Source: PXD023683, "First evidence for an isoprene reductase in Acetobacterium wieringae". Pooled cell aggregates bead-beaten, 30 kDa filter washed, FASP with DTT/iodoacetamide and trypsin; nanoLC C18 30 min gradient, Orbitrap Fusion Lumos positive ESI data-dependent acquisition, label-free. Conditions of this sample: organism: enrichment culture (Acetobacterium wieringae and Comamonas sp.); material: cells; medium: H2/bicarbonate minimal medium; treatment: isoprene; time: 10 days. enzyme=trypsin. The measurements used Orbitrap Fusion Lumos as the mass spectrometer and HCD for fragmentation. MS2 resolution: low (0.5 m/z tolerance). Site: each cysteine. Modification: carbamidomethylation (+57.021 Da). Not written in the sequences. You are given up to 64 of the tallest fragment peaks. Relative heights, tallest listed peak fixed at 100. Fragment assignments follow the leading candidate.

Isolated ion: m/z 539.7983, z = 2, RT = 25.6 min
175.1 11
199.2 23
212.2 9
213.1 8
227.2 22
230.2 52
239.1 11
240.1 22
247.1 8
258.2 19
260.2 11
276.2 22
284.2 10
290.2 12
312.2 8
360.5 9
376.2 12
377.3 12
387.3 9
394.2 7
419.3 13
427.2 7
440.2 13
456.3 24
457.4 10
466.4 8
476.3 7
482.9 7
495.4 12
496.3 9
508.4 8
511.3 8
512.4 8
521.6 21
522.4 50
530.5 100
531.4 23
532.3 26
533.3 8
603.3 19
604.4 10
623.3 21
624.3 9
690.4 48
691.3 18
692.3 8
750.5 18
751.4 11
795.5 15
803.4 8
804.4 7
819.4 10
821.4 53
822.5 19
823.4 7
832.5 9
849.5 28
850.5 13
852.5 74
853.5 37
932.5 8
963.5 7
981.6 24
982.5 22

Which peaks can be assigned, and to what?
260.2 = y2, 456.3 = y4, 795.5 = y7, 852.5 = y8, 981.6 = y9, 227.2 = b2, 284.2 = b3, 495.4 = b5, 623.3 = b6, 819.4 = b8, 932.5 = b9, 963.5 = y9-H2O, 199.2 = a2, 530.5 = prec-H2O 2+, 624.3 = b6 isotope, 853.5 = y8 isotope

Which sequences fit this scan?
  PEGPNQPVIK: 99%

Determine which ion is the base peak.
The signal at m/z 530.5 corresponds to prec-H2O 2+, namely the whole peptide after loss of water.

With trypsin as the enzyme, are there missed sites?
None.